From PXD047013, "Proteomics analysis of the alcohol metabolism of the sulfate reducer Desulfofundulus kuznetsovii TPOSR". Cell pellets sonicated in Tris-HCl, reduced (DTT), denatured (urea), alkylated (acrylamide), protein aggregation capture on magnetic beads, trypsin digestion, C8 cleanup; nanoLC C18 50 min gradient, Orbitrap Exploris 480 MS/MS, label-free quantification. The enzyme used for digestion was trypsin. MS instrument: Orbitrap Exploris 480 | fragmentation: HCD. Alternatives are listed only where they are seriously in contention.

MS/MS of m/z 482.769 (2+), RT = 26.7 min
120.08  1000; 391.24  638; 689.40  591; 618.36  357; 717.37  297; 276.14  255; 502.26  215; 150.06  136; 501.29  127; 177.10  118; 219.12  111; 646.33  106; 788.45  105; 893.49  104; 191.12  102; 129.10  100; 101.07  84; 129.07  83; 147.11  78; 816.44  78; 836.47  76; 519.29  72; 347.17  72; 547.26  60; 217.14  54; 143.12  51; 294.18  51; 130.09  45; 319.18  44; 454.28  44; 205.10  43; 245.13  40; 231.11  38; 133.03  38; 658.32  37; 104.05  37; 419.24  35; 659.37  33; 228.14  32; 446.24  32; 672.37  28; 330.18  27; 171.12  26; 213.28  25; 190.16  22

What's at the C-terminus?
K, that is, lysine.

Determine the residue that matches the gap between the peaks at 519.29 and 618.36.
The separation is 99.07, consistent with valine (V) at residue mass 99.07.

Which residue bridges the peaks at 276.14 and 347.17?
The spacing of 71.03 matches alanine (A), whose residue mass is 71.04.

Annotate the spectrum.
y1 +K (147.11); y2 +F (294.18); y3 +P (391.24); y4 +Q (519.29); y5 +V (618.36); y6 +A (689.40); y7 +F (836.47); y8 +G (893.49); b2 +AG (129.07); b3 +F (276.14); b4 +A (347.17); b5 +V (446.24); y1-H2O (129.10); y1-NH3 (130.09); y4-NH3 (502.26); a2 (101.07); a4 (319.18); internal AV-CO (143.12); internal AV (171.12); internal GF-CO (177.10); internal FA-CO (191.12); internal GF (205.10); internal PF-CO (217.14); internal FA (219.12); internal VQ (228.14); internal PF (245.13); immonium F (120.08)

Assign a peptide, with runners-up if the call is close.
AGFAVQPFK (confidence 0.99)

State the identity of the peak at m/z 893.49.
For m/z 893.49, the assignment is y8: the last 8 residues (GFAVQPFK), charge 1+.

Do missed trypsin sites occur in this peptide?
There are none.

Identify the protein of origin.
Cobyrinate a,c-diamide synthase (cbiA, A0A1M6B9Z2, Desulfofundulus thermosubterraneus), residues 31 to 39.

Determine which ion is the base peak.
The peak at m/z 120.08 belongs to immonium F, i.e. the immonium ion of phenylalanine.